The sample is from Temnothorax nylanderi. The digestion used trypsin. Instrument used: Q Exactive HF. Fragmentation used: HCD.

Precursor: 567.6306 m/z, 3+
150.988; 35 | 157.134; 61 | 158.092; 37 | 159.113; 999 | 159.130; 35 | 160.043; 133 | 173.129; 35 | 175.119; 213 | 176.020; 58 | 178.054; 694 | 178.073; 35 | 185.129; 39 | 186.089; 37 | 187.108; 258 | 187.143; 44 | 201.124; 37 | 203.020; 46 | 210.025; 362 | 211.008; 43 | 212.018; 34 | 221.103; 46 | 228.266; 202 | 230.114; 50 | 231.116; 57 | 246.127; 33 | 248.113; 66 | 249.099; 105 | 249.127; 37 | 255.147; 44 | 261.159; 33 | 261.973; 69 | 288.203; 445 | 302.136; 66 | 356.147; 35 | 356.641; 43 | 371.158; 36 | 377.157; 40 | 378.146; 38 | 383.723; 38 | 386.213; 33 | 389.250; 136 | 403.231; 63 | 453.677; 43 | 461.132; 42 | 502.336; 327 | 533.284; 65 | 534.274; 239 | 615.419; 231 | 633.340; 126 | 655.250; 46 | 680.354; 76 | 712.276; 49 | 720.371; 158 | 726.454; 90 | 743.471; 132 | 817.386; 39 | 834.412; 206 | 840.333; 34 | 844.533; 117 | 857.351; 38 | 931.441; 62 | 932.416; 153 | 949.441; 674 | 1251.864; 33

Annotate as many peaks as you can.
* 288.203 = y2
* 502.336 = y4
* 615.419 = y5
* 175.119 = y1
* 389.250 = y3
* 743.471 = y6
* 844.533 = y7
* 249.099 = b2-NH3
* 726.454 = y6-NH3
* 248.113 = b2-H2O
* 712.276 = b6-NH3
* 655.250 = b5-NH3
* 356.641 = b6-NH3^2
* 377.157 = b3-H2O
* 378.146 = b3-NH3
* 857.351 = b7
* 158.092 = y1-NH3
* 356.147 = b6-H2O^2
* 840.333 = b7-NH3

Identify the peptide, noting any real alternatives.
QHEYNGQTQILTLR, almost certain
Further peaks fit a co-eluting peptide: SVDNSVMDLR (2+), giving b2 187.108, b3 302.136, y3 403.231, y4 534.274, y5 633.340, y6 720.371, y7 834.412, y8 949.441